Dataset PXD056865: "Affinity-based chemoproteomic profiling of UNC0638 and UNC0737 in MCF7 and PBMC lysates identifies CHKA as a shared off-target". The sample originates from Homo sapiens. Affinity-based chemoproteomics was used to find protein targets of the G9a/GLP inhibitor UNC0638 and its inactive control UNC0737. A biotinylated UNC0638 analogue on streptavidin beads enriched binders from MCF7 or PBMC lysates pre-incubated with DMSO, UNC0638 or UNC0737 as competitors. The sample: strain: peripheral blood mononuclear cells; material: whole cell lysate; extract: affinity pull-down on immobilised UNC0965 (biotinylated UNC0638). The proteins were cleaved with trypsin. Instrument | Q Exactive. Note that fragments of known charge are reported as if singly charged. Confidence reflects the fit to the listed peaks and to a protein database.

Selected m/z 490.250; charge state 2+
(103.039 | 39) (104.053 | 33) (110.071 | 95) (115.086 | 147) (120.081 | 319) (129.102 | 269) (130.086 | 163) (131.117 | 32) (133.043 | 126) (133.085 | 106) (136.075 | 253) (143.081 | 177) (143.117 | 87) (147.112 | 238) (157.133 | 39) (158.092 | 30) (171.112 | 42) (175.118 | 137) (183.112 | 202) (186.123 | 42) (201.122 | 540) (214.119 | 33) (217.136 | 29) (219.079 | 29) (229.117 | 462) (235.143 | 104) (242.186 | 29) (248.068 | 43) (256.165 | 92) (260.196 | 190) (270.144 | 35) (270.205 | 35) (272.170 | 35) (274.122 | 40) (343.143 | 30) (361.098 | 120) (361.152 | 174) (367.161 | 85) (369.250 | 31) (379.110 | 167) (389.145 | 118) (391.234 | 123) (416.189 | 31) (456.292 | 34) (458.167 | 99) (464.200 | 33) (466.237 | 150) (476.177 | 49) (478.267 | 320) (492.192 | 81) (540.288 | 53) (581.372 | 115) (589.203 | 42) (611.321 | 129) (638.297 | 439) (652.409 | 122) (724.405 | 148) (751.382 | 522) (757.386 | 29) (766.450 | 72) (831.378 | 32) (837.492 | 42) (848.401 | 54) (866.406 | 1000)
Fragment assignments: 147.11: y1 | 260.20: y2 | 391.23: y3 | 478.27: y4 | 638.30: y5 | 751.38: y6 | 866.41: y7 | 229.12: b2 | 129.10: y1-18 | 130.09: y1-17 | 242.19: y2-18 | 848.40: y7-18 | 201.12: a2 | 219.08: int(SM) | 248.07: int(C(+57.02)S) | 274.12: int(LC(+57.02)) | 343.14: int(LC(+57.02)S-18) | 361.10: int(C(+57.02)SM-18) | 361.15: int(LC(+57.02)S) | 379.11: int(C(+57.02)SM) | 389.15: int(DLC(+57.02)) | 476.18: int(DLC(+57.02)S) | 492.19: int(LC(+57.02)SM) | 104.05: Imm-M | 133.04: Imm-C(cam)
Peptide matches:
  IDLC(+57.02)SMLK - high
Modifications: carbamidomethylation on C4 | Elemental formula: C41H74N10O13S2 | From protein: A-kinase anchor protein 7 isoform gamma (AKAP7, Q9P0M2) | Species: Homo sapiens | Measured neutral mass: 978.485 Da